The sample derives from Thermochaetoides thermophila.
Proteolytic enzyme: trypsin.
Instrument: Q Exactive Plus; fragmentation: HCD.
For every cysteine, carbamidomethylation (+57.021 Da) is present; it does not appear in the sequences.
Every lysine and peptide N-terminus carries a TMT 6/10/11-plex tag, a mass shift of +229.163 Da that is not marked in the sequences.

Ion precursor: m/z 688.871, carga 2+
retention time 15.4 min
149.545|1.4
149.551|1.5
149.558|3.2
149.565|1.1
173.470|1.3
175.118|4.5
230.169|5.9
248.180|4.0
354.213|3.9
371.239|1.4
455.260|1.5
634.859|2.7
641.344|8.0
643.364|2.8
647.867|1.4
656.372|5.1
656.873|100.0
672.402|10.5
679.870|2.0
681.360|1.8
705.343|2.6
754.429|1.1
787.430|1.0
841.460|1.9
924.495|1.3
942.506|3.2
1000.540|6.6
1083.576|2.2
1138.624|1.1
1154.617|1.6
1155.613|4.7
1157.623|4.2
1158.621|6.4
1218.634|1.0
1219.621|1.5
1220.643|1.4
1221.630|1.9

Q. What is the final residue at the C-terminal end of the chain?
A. It is arginine (R).

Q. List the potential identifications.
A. M[Oxidation]GGVDLSTPVR (99%)

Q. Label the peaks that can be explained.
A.
175.118 → y1
371.239 → y3
672.402 → y6
787.430 → y7
1000.540 → y10
705.343 → b5
354.213 → y3-NH3
455.260 → y4-NH3
641.344 → b5-CH4SO
754.429 → b6-CH4SO
841.460 → b7-CH4SO
942.506 → b8-CH4SO
1138.624 → b10-CH4SO
656.873 → parent-CH4SO²⁺
679.870 → parent-H2O²⁺
230.169 → tag ion